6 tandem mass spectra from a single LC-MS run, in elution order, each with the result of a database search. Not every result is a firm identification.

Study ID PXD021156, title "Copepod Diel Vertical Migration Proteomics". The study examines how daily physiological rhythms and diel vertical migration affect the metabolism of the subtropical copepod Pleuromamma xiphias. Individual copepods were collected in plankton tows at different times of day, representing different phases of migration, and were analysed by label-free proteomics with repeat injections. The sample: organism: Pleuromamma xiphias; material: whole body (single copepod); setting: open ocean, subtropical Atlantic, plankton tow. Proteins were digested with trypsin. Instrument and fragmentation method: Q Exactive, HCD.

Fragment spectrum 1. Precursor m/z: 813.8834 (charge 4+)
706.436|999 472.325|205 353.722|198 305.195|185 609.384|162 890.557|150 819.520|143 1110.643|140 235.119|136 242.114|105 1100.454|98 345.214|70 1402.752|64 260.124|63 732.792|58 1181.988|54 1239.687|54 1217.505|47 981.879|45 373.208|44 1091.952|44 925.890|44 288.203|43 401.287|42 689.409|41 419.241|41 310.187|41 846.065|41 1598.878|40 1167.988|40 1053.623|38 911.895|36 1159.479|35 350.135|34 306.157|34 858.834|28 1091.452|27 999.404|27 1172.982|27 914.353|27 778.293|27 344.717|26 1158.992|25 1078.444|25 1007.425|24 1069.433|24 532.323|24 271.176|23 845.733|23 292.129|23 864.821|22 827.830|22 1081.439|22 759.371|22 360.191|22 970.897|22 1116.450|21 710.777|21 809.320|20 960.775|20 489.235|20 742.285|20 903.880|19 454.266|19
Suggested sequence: TTGLVC[Carbamidomethyl]DSGDGVSHMVPVYEGYALPHAILR plus a calcium ion in place of two protons (+37.947 Da), site not determined [very likely, 90%]
Peak identities: 706.436 y6, 472.325 y4, 353.722 y6^2, 305.195 y5^2, 609.384 y5, 890.557 y8, 819.520 y7, 1110.643 y10, 235.119 int. PH, 242.114 b3-H2O, 1100.454 b21^2, 345.214 a4, 1402.752 y12, 260.124 b3, 1181.988 b22^2, 1239.687 y11, 1217.505 b23^2, 373.208 b4, 1091.952 b21-H2O^2+i, 925.890 b18^2, 288.203 y2, 401.287 y3, 689.409 y6-NH3, 419.241 int. ALPH, 1598.878 y14, 1053.623 y9, 350.135 int. YEG, 306.157 int. PHA, 1091.452 b21-H2O^2, 1172.982 b22-H2O^2, 778.293 b15^2, 1007.425 b19^2, 532.323 int. PHAIL, 271.176 y2-NH3, 292.129 int. GYA, 827.830 b16^2, 360.191 int. PVY, 960.775 y26^3, 489.235 int. PVYE, 454.266 b5-H2O

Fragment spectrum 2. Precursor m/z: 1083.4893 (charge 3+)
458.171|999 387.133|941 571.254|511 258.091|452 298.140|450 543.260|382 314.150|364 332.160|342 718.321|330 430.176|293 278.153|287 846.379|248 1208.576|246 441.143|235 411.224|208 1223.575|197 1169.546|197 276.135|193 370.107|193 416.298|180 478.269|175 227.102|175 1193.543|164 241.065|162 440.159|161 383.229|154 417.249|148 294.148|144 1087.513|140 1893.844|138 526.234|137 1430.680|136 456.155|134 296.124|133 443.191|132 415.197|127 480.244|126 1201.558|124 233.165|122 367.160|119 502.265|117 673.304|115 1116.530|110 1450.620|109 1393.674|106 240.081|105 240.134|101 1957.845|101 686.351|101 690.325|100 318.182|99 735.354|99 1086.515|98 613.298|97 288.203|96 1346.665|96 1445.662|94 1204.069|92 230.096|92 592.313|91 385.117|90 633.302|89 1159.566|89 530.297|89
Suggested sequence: C[Carbamidomethyl]PEALFQPSFLGMESC[Carbamidomethyl]GIHETTYNSIMK picked at isotope +1 [likely, 70%] / C[Carbamidomethyl]PEALFQPSFLGM[Oxidation]EAC[Carbamidomethyl]GIHETTYNSIMK picked at isotope +1 [long shot, 20%]
The fragments do not clearly separate these candidates.
Peak identities for the first candidate: 458.171 b4, 387.133 b3, 571.254 b5, 258.091 b2, 298.140 int. PEA, 543.260 a5, 314.150 int. PSF-H2O, 332.160 int. PSF, 718.321 b6, 430.176 a4, 278.153 y2, 846.379 b7, 411.224 int. PEAL, 1223.575 y10, 276.135 int. FQ, 478.269 y4, 227.102 int. PE, 440.159 b4-H2O, 1087.513 y9+i, 502.265 int. PSFLG, 1393.674 y12, 240.081 b2-H2O, 1957.845 y17, 686.351 int. PEALFQ, 690.325 a6, 318.182 int. FLG, 1086.515 y9, 230.096 a2, 592.313 y5, 633.302 int. PSFLGM

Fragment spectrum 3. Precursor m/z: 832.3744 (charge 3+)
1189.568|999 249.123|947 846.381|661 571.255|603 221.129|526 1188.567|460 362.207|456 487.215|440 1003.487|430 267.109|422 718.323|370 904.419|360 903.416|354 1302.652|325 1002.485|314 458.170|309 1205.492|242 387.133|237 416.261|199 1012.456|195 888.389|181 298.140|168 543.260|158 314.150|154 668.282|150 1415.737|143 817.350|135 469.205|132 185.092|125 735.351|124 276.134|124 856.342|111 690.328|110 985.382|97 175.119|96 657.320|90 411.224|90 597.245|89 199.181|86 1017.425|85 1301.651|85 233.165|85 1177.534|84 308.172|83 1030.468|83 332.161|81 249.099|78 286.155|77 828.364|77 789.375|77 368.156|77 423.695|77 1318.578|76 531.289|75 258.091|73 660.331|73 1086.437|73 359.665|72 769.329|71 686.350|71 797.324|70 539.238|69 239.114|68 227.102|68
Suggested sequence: C[Carbamidomethyl]PEALFQPSFLGMEAC[Carbamidomethyl]GIHETT [near certain, 99%]
Peak identities: 846.381 b7, 571.255 b5, 487.215 y4, 718.323 b6, 458.170 b4, 1205.492 y11, 387.133 b3, 1012.456 b9-H2O, 888.389 y8, 298.140 int. PEA, 543.260 a5, 314.150 int. PSF-H2O, 817.350 y7, 469.205 y4-H2O, 690.328 a6, 657.320 y6, 411.224 int. PEAL, 1017.425 y9, 1177.534 b10, 308.172 int. GIH, 1030.468 b9, 332.161 int. PSF, 828.364 b7-H2O, 368.156 int. HET, 1318.578 y12, 258.091 b2, 686.350 int. PEALFQ

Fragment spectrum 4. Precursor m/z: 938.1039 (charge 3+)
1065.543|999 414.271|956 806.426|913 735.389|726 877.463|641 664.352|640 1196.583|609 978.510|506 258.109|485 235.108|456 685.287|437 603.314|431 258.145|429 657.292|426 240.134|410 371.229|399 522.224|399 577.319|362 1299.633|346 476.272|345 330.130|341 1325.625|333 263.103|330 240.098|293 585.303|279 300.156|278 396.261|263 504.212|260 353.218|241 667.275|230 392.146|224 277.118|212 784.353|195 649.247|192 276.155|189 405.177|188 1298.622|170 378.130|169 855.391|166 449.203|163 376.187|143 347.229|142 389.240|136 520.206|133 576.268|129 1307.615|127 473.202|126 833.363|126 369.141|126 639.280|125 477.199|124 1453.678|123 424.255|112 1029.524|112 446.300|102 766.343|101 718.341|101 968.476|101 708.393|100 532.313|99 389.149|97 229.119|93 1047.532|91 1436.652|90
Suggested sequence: EKLC[Trioxidation]YVALDFEQEM[Oxidation]ATAAASTSLEK [very likely, 90%]
Peak identities: 806.426 y8, 735.389 y7, 877.463 y9, 664.352 y6, 1196.583 y12, 978.510 y10, 258.109 int. EQ, 235.108 int. DF-CO, 685.287 b5, 258.145 b2, 657.292 a5, 240.134 b2-H2O, 371.229 b3, 522.224 b4, 577.319 y5, 476.272 y4, 1325.625 y13, 263.103 int. DF, 240.098 int. EQ-H2O, 300.156 int. ALD, 504.212 b4-H2O, 353.218 b3-H2O, 667.275 b5-H2O, 392.146 int. DFE, 277.118 int. FE, 784.353 b6, 276.155 y2, 405.177 int. FEQ, 855.391 b7, 376.187 int. LDF, 389.240 y3, 520.206 int. DFEQ, 1307.615 y13-H2O, 1453.678 y14, 766.343 b6-H2O, 718.341 y14-H2O^2, 968.476 b8, 229.119 int. LD, 1436.652 y14-NH3

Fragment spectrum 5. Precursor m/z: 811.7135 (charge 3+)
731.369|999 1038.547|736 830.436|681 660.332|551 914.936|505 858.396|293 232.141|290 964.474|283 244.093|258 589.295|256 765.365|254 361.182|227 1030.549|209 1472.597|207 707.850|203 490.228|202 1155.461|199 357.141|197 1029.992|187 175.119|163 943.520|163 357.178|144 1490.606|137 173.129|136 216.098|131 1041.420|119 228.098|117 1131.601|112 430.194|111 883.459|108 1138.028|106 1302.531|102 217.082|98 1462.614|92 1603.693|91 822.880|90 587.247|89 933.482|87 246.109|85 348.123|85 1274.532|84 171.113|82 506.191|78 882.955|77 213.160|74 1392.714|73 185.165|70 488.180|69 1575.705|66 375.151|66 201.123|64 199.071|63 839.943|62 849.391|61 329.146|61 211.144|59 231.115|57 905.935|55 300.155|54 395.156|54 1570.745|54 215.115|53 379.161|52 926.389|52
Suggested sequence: SASEMVLADDNFSTIVAAVEEGR with a sodium ion in place of a proton (+21.982 Da) (unlocalised) [very likely, 90%]
Peak identities: 731.369 y7, 830.436 y8, 660.332 y6, 914.936 y17^2, 858.396 y16^2, 232.141 y2, 964.474 y18^2, 589.295 y5, 765.365 y14^2, 361.182 y3, 1472.597 b14-H2O, 490.228 y4, 1155.461 b11, 357.141 b4-H2O, 1029.992 y19^2, 175.119 y1, 943.520 y9, 1490.606 b14, 1041.420 b10, 228.098 b3-H2O, 1131.601 y11, 1138.028 y21^2, 1302.531 b12, 217.082 int. SE, 1462.614 a14, 1603.693 b15, 822.880 y15^2, 587.247 b6-H2O, 246.109 b3, 348.123 int. SEM, 1274.532 a12, 171.113 int. VA, 506.191 b5, 213.160 int. VL, 1392.714 y13, 185.165 int. VL-CO, 488.180 b5-H2O, 1575.705 a15, 375.151 b4, 199.071 int. SE-H2O, 849.391 y16-H2O^2, 231.115 int. MV, 905.935 y17-H2O^2, 300.155 int. LAD, 215.115 y2-NH3

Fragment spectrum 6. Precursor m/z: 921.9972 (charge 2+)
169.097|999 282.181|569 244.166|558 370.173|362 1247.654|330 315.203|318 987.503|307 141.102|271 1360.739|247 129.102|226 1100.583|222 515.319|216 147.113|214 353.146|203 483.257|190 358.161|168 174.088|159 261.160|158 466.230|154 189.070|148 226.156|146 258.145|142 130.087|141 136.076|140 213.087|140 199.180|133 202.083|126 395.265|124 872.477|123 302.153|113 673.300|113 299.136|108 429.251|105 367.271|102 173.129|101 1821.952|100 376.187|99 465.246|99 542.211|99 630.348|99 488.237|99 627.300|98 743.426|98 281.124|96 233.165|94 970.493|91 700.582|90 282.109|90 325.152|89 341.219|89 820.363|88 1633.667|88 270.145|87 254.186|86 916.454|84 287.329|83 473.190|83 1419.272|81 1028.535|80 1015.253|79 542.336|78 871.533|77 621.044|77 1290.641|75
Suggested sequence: unassigned